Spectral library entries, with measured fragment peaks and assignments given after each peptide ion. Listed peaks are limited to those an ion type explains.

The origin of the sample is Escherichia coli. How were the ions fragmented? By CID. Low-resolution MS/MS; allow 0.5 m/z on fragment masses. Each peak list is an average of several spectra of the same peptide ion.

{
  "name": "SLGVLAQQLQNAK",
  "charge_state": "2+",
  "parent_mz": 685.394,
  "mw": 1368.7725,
  "data": {"900.30": [100, "y8"], "1013.50": [98, "y9"], "460.20": [73, "y4"], "1014.40": [64, "y9 isotope"], "669.40": [60, "b7"], "332.10": [57, "y3"], "573.40": [50, "y5"], "910.50": [50, "b9"], "829.50": [47, "y7"], "442.30": [40, "y4-H2O or a5"], "470.40": [37, "b5"], "507.40": [32, "y9 2+"], "797.60": [32, "b8"], "701.50": [29, "y6"], "1223.40": [27, "b12"], "1152.50": [26, "b11"], "585.60": [25, "y11 2+"], "357.20": [23, "b4"], "883.50": [23, "y8-NH3"]}
}
Probability correct: 99%

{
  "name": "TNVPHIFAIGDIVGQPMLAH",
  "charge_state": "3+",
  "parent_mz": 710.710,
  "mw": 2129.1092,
  "data": {"689.40": [100, "b13 2+"], "753.20": [97, "y7"], "782.10": [77, "b15 2+"], "568.30": [57, "y5"], "639.90": [55, "b12 2+"], "852.30": [42, "y8"], "754.30": [33, "y7 isotope"], "853.30": [21, "y8 isotope"], "696.20": [17, "y6"], "631.20": [15, "b12-NH3 2+ or b12-H2O 2+"], "679.20": [12, "y6-NH3"], "625.90": [11, "y12 2+"], "952.60": [10, "b18 2+"], "583.20": [8, "b11 2+"], "896.20": [7, "b17 2+"], "993.30": [6, "b9"], "1278.80": [5, "b12"]}
}
Probability correct: 99%

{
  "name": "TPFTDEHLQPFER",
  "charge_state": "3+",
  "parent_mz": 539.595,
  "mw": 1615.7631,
  "data": {"710.00": [100, "y11 2+"], "506.00": [84, "y12 3+"], "548.20": [51, "y4"], "636.50": [45, "y10 2+"], "676.30": [41, "y5"], "562.20": [21, "b5"], "758.40": [19, "y12 2+"], "473.80": [16, "y11 3+"], "586.00": [15, "y9 2+"], "549.20": [14, "y4 isotope"], "701.00": [13, "y11-H2O 2+"], "677.40": [13, "y5 isotope"], "789.40": [10, "y6"], "471.40": [8, "b8 2+"], "563.30": [7, "b5 isotope"], "414.80": [6, "b7 2+"], "463.90": [6, "y7 2+"], "828.40": [6, "b7"], "199.20": [5, "b2"]}
}
Probability correct: 99%